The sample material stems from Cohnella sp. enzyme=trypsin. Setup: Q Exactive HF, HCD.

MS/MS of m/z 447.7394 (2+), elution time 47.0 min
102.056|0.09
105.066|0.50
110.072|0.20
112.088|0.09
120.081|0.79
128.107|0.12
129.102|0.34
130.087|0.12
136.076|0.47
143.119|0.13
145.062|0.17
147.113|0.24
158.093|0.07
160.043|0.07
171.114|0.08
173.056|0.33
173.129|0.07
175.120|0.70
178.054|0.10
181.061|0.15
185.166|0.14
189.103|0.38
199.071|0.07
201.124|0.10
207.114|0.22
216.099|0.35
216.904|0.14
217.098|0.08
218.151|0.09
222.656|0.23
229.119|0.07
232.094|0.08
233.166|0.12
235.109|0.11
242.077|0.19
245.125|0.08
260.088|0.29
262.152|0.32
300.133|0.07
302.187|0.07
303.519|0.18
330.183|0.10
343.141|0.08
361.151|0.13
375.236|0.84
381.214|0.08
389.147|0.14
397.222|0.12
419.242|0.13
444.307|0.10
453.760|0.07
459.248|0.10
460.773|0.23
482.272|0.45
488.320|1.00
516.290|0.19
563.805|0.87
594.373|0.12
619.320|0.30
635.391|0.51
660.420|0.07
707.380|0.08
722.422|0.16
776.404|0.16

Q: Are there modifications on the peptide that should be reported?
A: The answer is no.

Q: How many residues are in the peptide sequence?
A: 8 residues.

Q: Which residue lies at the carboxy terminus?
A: Arginine, i.e. R.

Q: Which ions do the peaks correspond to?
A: {"y1 +R": 175.120, "y2 +S": 262.152, "y3 +L": 375.236, "y4 +L": 488.320, "y5 +F": 635.391, "y6 +S": 722.422, "b2 +DG": 173.056, "b3 +S": 260.088, "y1-NH3": 158.093, "y2-NH3": 245.125, "b3-H2O": 242.077, "b4-H2O": 389.147, "a2": 145.062, "a3": 232.094, "LS-CO internal": 173.129, "LS internal": 201.124, "SF-CO internal": 207.114, "SF-H2O internal": 217.098, "SF internal": 235.109, "immonium R-NH3": 112.088, "immonium F": 120.081}

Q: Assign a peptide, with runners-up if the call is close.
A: DGSFLLSR (prob. 99%)

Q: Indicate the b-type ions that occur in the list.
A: b2 and b3.

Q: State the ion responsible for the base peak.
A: For m/z 488.320, the assignment is y4: the last 4 residues (LLSR), charge 1+.